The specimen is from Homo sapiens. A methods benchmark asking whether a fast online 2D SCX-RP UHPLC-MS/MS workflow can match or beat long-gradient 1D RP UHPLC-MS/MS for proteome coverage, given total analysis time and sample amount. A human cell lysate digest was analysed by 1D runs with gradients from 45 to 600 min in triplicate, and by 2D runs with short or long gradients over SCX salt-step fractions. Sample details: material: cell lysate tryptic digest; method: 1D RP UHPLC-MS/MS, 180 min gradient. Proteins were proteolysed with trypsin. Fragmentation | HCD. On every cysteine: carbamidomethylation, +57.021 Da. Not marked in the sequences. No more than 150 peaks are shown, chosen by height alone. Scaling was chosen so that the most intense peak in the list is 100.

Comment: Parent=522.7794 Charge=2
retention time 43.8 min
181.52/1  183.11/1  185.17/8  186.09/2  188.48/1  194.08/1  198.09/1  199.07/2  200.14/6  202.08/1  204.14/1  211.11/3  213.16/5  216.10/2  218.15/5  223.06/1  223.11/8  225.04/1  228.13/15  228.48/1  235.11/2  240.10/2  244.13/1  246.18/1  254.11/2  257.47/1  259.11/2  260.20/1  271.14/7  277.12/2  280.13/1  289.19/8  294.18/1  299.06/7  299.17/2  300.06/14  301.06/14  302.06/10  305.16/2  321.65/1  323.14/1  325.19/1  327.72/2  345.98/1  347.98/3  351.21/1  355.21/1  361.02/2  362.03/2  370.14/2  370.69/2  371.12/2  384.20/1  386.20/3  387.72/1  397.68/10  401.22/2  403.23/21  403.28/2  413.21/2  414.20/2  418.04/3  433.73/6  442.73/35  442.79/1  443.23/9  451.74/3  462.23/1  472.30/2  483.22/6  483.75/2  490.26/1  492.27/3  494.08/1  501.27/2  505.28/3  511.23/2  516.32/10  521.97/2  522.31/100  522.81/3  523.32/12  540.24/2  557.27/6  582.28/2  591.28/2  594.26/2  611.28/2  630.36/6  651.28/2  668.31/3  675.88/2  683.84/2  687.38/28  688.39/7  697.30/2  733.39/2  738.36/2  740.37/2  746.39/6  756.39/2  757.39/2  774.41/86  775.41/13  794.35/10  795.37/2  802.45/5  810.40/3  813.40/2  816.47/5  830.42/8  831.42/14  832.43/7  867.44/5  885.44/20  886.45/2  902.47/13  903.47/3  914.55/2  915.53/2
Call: [+43.0058]-VQSGNINAAK
Chance of being right: 99%
Alternative assignments: nothing close
PTMs: carbamylation on the N-terminus
Mass error: +7.9 ppm
Explained intensity: 45%
From protein: T-complex protein 1 subunit gamma (CCT3, P49368)
Location: 22-31
Neutral mass: 1043.544 Da
Peak assignments: [(186.09, "int. NA"), (198.09, "int. QS-18"), (200.14, "y2-18"), (216.10, "int. QS"), (218.15, "y2"), (228.13, "int. NI"), (254.11, "b2-17"), (259.11, "int. SGN"), (271.14, "b2"), (289.19, "y3"), (299.17, "int. INA"), (386.20, "y4-17"), (387.72, "y8^2"), (403.23, "y4"), (413.21, "int. NINA"), (442.73, "y9-18^2"), (443.23, "y9-18^2 iso1"), (451.74, "y9^2"), (511.23, "b5-18"), (516.32, "y5"), (630.36, "y6"), (687.38, "y7"), (688.39, "y7 iso1"), (738.36, "b7-18"), (756.39, "y8-18"), (757.39, "y8-17"), (774.41, "y8"), (775.41, "y8 iso1"), (885.44, "y9-17"), (902.47, "y9"), (903.47, "y9 iso1")]